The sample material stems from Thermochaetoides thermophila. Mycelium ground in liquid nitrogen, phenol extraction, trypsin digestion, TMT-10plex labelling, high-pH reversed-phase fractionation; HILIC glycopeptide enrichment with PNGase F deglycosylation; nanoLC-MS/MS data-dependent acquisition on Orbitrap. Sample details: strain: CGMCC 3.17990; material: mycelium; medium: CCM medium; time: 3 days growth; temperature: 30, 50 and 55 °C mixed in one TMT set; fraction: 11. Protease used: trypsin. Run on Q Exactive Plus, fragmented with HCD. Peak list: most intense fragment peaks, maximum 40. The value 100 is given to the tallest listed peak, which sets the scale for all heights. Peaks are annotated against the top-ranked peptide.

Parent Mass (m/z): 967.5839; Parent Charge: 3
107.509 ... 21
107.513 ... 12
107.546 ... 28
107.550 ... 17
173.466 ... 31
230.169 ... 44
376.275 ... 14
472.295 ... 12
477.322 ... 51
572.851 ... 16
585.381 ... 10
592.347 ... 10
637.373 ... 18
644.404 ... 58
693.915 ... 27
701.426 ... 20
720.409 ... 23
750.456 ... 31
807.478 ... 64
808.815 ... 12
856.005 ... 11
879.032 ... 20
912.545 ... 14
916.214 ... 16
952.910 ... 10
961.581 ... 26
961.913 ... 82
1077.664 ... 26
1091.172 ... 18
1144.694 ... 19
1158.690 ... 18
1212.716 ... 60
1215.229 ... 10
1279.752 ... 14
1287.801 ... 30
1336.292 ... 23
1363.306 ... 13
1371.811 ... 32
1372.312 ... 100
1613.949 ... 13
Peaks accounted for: 376.28 = y1; 477.32 = y2; 592.35 = y3; 720.41 = y4; 1077.66 = y5; 1287.80 = y7; 644.40 = y7++; 701.43 = y8++; 879.03 = y11++; 1158.69 = y14++; 1215.23 = y15++; 1279.75 = y16++; 472.30 = b2; 585.38 = b3; 1144.69 = b6; 572.85 = b6++; 637.37 = b7++; 693.92 = b8++; 750.46 = b9++; 1613.95 = b10; 807.48 = b10++; 856.01 = b11++; 912.55 = b12++; 1091.17 = b13++; 1212.72 = b15++; 961.58 = p-H2O+++; 961.91 = p-NH3+++; 230.17 = intact tag
Putative peptide: (tmt)-LEISK(tmt)DELLNPIK(tmt)QDTK(tmt), 99%
Precursor neutral mass: 2899.730 Da | Order taken from the database: S4-D6